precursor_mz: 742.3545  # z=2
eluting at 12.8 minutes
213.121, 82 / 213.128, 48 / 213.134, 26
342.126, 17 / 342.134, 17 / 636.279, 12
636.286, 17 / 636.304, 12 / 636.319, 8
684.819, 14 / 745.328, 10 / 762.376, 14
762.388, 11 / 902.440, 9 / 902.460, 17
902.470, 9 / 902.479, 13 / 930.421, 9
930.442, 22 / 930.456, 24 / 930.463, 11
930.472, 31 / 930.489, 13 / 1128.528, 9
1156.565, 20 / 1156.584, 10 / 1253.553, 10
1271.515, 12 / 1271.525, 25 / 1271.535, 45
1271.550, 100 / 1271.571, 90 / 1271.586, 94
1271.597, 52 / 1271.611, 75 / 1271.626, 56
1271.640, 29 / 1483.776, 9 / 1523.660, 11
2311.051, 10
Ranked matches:
1) GPGAHRGEPAPEDPP, probable, 90%
Modified residues: none
Formula: C63H94N20O22
Matched intensity: 28%
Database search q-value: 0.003
Protein match: Tumor necrosis factor alpha-induced protein 3 (TNFAIP3, P21580)
Location: 744-758
Taxon: Homo sapiens
Neutral mass: 1482.694 Da
Order taken from the database: G1-E8, P9-A10, P11-E12
Peaks accounted for: b13 at 1271.571, y2 at 213.121, b10 at 930.456, b12 at 1156.565, b13++ at 636.286, PED internal at 342.126, a10 at 902.460, b8 at 762.376, b14++ at 684.819, b8-NH3 at 745.328, b13-H2O at 1253.553

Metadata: Organism(s): Homo sapiens. Recorded for this sample: run type: fraction series; strain: IHW09043; material: HLA-homozygous B lymphoblastoid cells; medium: RPMI with 15% fetal bovine serum and sodium pyruvate; extract: HLA-DQ-bound peptides (SPVL3 antibody affinity eluate); fraction: RP-HPLC fraction 15. The peptides were analyzed without enzymatic digestion. The data come from TripleTOF 5600.